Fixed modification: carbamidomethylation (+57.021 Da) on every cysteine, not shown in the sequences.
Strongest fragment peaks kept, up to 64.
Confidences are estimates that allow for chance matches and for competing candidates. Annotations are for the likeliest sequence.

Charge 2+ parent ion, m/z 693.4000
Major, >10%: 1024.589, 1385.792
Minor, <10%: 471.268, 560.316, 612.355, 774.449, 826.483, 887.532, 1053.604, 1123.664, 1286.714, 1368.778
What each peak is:
560.316 y(5)
774.449 y(6) +K(hib)
887.532 y(7) +L
1024.589 y(8) +H
1123.664 y(9) +V
1286.714 y(10) +Y
612.355 b(5)
826.483 b(6) +K(hib)
1053.604 b(8) +NL
1385.792 prec
Putative peptide: VYVHLK(hib)NLASR (0.90)
Molecular formula: C63H104N18O17; Precursor mass error: +2.0 ppm; Matched intensity: 98%; Bonds covered: 7 of 10; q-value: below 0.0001; Protein match: Ceruloplasmin (Cp, Q61147); Neutral mass: 1384.785 Da; Residues whose order the peaks leave open: N7-L8, A9-R11

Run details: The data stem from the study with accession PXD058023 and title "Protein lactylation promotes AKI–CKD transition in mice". The sample material stems from Mus musculus. The sample: material: kidney. For digestion, trypsin was used. The instrument used was timsTOF Pro. Fragment m/z values are singly charged equivalents where a charge could be assigned, and as recorded otherwise.